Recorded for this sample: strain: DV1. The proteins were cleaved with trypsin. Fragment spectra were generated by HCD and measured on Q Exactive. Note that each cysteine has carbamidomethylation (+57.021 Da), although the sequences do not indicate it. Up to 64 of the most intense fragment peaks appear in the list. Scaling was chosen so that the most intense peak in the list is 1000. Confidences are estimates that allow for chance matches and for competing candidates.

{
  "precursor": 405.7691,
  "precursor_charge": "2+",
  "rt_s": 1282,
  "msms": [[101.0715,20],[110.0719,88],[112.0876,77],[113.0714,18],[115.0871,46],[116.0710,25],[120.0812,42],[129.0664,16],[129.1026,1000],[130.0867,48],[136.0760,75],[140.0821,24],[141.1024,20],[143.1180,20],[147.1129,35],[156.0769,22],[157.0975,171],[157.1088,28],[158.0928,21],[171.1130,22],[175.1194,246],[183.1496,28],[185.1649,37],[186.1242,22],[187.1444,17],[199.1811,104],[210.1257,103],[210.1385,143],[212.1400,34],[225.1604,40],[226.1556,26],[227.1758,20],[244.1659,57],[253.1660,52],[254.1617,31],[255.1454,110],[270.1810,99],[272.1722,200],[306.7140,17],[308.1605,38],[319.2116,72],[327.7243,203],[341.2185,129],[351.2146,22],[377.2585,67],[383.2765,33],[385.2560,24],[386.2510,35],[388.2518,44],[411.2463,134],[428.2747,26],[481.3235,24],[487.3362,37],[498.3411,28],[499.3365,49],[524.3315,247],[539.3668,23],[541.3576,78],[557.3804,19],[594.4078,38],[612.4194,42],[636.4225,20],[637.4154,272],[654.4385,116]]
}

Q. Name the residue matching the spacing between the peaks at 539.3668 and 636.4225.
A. For a gap of 97.0557, the match is proline (P), with residue mass 97.0528.

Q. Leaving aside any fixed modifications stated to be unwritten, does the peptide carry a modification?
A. No modification to report.

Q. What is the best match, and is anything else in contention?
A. GVLIRPR
Chance of being right: 99%

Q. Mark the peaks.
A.
  112.0876 R-17 immonium
  129.1026 a2
  157.0975 b2
  157.1088 y1-18
  158.0928 y1-17
  175.1194 y1
  199.1811 int. LI-28
  227.1758 int. LI
  254.1617 y2-18
  255.1454 y2-17
  270.1810 b3
  272.1722 y2
  319.2116 y5-17^2
  327.7243 y5^2
  377.2585 y6^2
  383.2765 int. LIR
  411.2463 y3-17
  428.2747 y3
  524.3315 y4-17
  539.3668 b5
  541.3576 y4
  636.4225 b6
  637.4154 y5-17
  654.4385 y5

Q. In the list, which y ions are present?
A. y1, y2, y3, y4, y5 and y6.

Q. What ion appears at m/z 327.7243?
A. The peak at m/z 327.7243 is the ion y5^2, which here means the last 5 residues (LIRPR), charge 2+.